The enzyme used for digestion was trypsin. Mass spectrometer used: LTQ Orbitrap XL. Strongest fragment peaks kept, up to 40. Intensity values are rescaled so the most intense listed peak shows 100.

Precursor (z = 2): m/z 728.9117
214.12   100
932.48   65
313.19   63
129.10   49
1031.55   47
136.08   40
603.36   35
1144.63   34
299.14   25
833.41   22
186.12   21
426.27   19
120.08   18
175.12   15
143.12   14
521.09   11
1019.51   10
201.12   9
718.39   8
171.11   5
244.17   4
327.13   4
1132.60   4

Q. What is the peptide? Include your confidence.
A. VNVLVVDDAPFIR
Match confidence: almost certain

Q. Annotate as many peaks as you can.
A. 120.08 immonium F | 175.12 y1 | 186.12 a2 | 214.12 b2 | 313.19 b3 | 426.27 b4 | 603.36 y5 | 718.39 y6 | 833.41 y7 | 932.48 y8 | 1031.55 y9 | 1144.63 y10

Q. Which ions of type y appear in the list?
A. y1, y5, y6, y7, y8, y9 and y10.